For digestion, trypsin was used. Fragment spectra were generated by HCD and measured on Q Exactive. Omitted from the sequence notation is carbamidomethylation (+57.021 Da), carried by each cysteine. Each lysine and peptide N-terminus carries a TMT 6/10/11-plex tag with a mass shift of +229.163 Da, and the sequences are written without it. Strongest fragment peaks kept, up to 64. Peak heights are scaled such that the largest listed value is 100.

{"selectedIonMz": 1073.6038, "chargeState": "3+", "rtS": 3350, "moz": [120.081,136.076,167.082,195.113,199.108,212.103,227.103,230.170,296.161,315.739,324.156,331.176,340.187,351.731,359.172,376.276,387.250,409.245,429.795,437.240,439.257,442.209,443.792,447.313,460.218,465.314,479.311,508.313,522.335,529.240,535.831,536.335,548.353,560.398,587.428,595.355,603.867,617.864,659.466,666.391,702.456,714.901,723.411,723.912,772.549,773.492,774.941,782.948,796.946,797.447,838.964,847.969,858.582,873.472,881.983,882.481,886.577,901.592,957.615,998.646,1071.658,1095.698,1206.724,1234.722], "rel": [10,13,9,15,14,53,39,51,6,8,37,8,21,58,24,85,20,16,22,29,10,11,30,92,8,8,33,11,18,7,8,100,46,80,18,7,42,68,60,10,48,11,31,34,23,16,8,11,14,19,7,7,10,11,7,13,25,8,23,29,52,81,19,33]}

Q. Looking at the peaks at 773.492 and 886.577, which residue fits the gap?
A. The spacing comes out at 113.085. That corresponds to leucine or isoleucine (L/I), residue mass 113.084.

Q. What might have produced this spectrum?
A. KDALANYPNFTSVEDPPEIVLAK
Match probability: 99%

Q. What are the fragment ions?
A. y1 at 376.28, y2 at 447.31, y3 at 560.40, y4 at 659.47, y5 at 772.55, y6 at 901.59, y7 at 998.65, y8 at 1095.70, y8++ at 548.35, b1 at 587.43, b2 at 702.46, b2++ at 351.73, b3 at 773.49, b3++ at 387.25, b4 at 886.58, b4++ at 443.79, b5 at 957.62, b5++ at 479.31, b6 at 1071.66, b6++ at 536.34, b7 at 1234.72, b7++ at 617.86, b8++ at 666.39, b9++ at 723.41, b10++ at 796.95, b9-NH3++ at 714.90, b11-NH3++ at 838.96, b12-H2O++ at 881.98, b12-NH3++ at 882.48, a4 at 858.58, a7 at 1206.72, int. PP at 195.11, int. PE-CO at 199.11, int. PN at 212.10, int. PE at 227.10, int. PPE at 324.16, int. PEI at 340.19, int. PNF at 359.17, int. PPEI at 437.24, int. PEIV at 439.26, int. PNFT at 460.22, Imm-F at 120.08, Imm-Y at 136.08, whole tag at 230.17, b9++ M+1 at 723.91, b10++ M+1 at 797.45

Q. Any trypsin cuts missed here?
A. The peptide has 1, after K1.

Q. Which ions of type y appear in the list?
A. y1, y2, y3, y4, y5, y6, y7 and y8.

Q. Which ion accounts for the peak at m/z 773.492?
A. That peak, m/z 773.492, is b3: the first 3 residues (KDA), charge 1+.

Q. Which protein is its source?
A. Nebulin (Neb, A0A571BF58), residues 5115 to 5137.